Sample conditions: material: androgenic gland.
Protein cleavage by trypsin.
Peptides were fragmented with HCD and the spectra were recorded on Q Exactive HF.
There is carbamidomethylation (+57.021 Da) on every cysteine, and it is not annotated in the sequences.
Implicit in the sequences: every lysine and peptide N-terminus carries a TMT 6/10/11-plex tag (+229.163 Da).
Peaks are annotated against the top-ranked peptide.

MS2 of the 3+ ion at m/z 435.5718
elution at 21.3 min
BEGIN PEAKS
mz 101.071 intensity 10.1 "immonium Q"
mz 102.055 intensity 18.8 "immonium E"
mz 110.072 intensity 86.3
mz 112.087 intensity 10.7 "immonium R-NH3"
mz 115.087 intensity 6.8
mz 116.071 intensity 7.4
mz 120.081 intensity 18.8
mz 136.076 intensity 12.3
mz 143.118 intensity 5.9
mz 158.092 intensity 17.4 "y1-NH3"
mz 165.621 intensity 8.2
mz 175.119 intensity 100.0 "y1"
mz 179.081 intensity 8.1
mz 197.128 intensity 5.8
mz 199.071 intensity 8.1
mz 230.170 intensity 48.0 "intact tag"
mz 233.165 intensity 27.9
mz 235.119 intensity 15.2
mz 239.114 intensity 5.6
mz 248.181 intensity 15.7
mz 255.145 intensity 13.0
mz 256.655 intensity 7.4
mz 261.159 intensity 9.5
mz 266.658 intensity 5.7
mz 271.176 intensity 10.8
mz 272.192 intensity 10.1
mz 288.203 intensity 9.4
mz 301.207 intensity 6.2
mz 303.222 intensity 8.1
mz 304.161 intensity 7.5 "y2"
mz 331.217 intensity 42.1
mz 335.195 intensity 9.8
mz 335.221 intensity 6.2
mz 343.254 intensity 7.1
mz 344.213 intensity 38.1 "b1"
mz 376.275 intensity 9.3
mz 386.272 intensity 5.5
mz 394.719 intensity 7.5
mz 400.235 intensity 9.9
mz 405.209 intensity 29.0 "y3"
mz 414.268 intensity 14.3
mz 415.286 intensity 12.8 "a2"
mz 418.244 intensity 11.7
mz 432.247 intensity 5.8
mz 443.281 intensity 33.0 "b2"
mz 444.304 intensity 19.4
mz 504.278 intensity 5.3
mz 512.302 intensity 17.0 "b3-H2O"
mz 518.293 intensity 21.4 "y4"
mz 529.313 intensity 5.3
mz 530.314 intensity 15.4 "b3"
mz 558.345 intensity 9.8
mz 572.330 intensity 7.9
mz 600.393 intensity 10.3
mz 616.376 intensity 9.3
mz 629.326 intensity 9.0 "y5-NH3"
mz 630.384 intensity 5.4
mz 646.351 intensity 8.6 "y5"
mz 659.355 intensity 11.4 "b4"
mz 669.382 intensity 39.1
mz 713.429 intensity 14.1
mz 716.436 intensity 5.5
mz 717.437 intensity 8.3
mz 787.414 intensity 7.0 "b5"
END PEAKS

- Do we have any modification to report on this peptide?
  No, there is none to report.

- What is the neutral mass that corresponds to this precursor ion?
  Neutral mass: 1303.694 Da; formula: (m/z − 1.00728) × 3.

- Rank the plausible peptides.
  NVSEQLTER
Reliability: 99%

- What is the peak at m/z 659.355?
  The peak at m/z 659.355 comes from b4, that is, the first 4 residues (NVSE), charge 1+.